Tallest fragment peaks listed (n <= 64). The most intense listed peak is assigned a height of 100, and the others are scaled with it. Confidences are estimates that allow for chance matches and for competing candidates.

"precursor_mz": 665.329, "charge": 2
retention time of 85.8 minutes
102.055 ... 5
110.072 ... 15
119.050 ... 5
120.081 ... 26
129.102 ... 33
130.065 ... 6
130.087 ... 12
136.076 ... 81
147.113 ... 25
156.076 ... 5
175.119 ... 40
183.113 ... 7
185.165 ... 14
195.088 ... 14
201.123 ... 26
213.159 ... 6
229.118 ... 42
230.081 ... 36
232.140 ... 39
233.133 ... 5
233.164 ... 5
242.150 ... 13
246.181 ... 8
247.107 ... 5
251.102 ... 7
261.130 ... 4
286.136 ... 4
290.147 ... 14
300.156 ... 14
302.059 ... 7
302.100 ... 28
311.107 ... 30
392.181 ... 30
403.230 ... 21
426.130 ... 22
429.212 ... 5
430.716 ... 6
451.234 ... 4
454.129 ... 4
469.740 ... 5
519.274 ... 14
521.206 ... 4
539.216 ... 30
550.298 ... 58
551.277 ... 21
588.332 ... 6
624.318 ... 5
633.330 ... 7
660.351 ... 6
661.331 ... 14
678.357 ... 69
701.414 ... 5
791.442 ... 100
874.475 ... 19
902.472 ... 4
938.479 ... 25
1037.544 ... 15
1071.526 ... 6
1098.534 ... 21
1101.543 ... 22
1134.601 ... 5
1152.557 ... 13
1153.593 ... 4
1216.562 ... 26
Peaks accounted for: 120.081 is F immonium, 136.076 is Y immonium, 175.119 is y1, 201.123 is a2, 229.118 is b2, 242.150 is internal IQ, 290.147 is y2, 311.107 is internal YM[Oxidation], 392.181 is b3, 403.230 is y3, 426.130 is internal DYM[Oxidation], 469.740 is y7++, 519.274 is y8-CH4SO++, 521.206 is b4-H2O, 539.216 is b4, 550.298 is y4, 551.277 is y8++, 633.330 is parent-CH4SO++, 660.351 is y5-H2O, 661.331 is y5-NH3, 678.357 is y5, 791.442 is y6, 874.475 is y7-CH4SO, 938.479 is y7, 1037.544 is y8-CH4SO, 1101.543 is y8, 1216.562 is y9
Suggested sequence: IDYM[Oxidation]IQFLDR
Conf.: high, 99%
Runners-up: -
Elemental formula: C60H92N14O18S | Theoretical neutral mass: 1328.6435 Da | Intensity explained: 66% | Backbone bonds with an ion: 9 of 9 | Precursor neutral mass: 1328.643 Da

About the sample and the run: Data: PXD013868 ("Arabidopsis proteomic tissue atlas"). Species of origin: Arabidopsis thaliana. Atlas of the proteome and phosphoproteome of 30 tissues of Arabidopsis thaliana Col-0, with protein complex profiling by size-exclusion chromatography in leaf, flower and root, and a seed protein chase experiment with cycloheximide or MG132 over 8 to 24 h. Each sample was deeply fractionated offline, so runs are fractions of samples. Protease for the digest: trypsin. Instrument used: Q Exactive HF. Fragmentation used: HCD.